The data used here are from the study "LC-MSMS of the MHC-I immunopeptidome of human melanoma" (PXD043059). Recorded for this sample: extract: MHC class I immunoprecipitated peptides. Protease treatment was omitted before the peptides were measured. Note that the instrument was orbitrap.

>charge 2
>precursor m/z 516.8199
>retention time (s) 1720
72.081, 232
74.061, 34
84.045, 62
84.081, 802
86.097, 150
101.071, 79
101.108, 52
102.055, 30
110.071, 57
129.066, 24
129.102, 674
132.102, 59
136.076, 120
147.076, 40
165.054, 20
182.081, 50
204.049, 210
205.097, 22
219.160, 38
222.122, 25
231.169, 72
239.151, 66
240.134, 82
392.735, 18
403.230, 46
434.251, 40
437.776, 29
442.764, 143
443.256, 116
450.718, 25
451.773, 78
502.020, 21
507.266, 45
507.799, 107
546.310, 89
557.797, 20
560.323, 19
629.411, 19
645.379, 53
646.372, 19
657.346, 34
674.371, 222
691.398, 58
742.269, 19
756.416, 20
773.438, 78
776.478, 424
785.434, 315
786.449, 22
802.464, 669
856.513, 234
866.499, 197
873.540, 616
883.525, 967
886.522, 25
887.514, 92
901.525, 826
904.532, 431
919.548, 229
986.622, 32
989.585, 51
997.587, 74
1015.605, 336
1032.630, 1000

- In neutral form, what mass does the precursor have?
  Take the m/z, subtract 1.00728, multiply what remains by 2, and you get 1031.625 Da.

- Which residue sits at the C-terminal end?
  Leucine or isoleucine, symbol L/I.

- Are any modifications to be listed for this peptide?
  No, none.

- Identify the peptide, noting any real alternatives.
  KQFRNKVL
Confidence: 99%

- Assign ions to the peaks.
  y1+ 132.102 | y2+ 231.169 | y5+ 629.411 | y6+ 776.478 | y7+ 904.532 | b4+ 560.323 | b5+ 674.371 | b6+ 802.464 | b7+ 901.525 | y7-NH3+ 887.514 | b2-H2O+ 239.151 | b2-NH3+ 240.134 | b5-NH3+ 657.346 | b6-NH3+ 785.434 | b6-H2O++ 392.735 | b7-H2O+ 883.525 | b7-NH3++ 442.764 | a1+ 101.108 | a5+ 646.372 | a7+ 873.540 | precursor+ 1032.630 | int. FRNK 546.310 | imm(V) 72.081 | imm(Q-NH3) 84.045 | imm(K-NH3) 84.081 | imm(L/I) 86.097 | imm(Q) 101.071